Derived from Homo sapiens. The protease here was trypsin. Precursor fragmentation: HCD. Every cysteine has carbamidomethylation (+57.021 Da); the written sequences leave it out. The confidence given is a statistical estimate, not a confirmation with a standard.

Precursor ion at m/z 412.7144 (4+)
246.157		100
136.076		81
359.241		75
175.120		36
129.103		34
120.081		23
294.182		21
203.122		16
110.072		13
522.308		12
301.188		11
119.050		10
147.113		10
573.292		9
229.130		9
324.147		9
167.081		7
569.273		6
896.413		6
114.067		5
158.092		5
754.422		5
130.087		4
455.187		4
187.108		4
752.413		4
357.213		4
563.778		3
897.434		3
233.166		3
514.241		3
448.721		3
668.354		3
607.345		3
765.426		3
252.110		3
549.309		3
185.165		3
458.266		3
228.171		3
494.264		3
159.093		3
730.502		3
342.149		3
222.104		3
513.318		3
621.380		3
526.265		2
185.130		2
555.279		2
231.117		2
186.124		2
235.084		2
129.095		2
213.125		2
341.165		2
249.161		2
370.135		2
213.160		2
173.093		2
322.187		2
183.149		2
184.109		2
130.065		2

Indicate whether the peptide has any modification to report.
The answer is no.

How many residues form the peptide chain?
Its length is 13 residues.

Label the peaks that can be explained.
246.157 y2, 136.076 imm Y, 359.241 y3, 175.120 y1, 203.122 int. MV-CO, 110.072 imm H, 522.308 y4, 573.292 b5, 229.130 y2-NH3, 324.147 int. WH, 896.413 b7, 158.092 y1-NH3, 455.187 int. WHM, 752.413 y6, 357.213 b3, 563.778 b9++, 514.241 b8++, 448.721 b7++, 458.266 b4, 228.171 b2, 159.093 imm W, 621.380 y5, 185.130 int. LA, 555.279 b5-H2O, 231.117 int. MV

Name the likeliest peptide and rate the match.
KVETDWHMVYLAR
Match confidence: 99%
Alternatives: none found

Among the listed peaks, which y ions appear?
y1, y2, y3, y4, y5 and y6.

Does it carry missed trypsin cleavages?
1 skipped, after K1.

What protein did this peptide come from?
Peptide-N(4)-(N-acetyl-beta-glucosaminyl)asparagine amidase (NGLY1, Q96IV0), residues 530 to 542.